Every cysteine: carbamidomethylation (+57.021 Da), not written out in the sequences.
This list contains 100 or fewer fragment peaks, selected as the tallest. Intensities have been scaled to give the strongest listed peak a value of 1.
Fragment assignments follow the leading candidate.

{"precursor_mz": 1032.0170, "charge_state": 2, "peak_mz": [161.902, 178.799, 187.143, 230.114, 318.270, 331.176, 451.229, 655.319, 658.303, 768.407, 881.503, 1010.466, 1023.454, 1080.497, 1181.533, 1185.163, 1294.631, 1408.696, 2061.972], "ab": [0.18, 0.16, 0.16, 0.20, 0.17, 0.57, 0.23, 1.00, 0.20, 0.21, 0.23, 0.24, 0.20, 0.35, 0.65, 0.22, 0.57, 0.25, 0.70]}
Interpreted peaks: 655.319 (y6), 768.407 (y7), 1408.696 (b12)
First choice: SYIVMEEVKESLDLPVPD - tentative
Observed mass: 2062.019 Da

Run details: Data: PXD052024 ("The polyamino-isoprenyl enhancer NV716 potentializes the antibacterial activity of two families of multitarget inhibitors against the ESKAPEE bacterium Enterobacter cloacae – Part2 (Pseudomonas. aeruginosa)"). Sample: Pseudomonas aeruginosa BWHPSA046. Sample details: strain: PAO1; material: total cell lysate; extract: streptavidin enrichment of desthiobiotin-clicked proteins. Peptides were generated by digestion with trypsin. Analysis was carried out on Q Exactive Plus. Fragment m/z values are singly charged equivalents where a charge could be assigned, and as recorded otherwise.